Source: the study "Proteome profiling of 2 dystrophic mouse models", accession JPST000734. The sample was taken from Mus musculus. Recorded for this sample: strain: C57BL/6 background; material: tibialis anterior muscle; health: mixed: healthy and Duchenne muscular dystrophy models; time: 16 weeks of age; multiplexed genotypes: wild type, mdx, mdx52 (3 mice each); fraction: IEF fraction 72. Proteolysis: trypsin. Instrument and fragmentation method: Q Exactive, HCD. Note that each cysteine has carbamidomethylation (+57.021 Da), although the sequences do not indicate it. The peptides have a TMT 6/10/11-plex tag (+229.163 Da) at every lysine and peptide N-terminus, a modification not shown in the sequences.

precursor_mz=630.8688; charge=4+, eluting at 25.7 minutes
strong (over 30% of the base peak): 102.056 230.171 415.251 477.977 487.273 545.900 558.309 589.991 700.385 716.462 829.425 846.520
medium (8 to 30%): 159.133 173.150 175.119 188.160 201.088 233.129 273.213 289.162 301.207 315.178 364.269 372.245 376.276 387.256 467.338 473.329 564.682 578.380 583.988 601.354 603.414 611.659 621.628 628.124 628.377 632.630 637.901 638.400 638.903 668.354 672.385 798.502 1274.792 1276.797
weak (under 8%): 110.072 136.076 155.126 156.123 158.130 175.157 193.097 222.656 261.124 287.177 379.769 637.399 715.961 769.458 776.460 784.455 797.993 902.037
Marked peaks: 376.28 y1 +K | 545.90 y3++ +KK | 364.27 y3+++ | 603.41 y4++ +D | 716.46 y6++ +PE | 477.98 y6+++ | 797.99 y7++ +Y | 846.52 y8++ +P | 564.68 y8+++ | 301.21 b1 +A | 372.25 b2 +A | 487.27 b3 +D | 558.31 b4 +A | 700.39 b6 +AA | 829.43 b7 +E | 902.04 y9-H2O++ | 273.21 a1 | 672.39 a6 | 201.09 internal-AE | 233.13 internal-PY-CO | 261.12 internal-PY | 102.06 imm. E | 136.08 imm. Y | 230.17 cleaved tag | 798.50 y7++ isotope
Peptide call: AADAAAEPYPEDKKK - almost certain
Calculated monoisotopic mass: 2519.4407 Da
Intensity explained: 60%
Bonds covered: 11 of 14
Source protein: Calcium uptake protein 1, mitochondrial (Micu1, Q8VCX5)
Species: Mus musculus
Observed mass: 2519.446 Da
Residues whose order the peaks leave open: P10-E11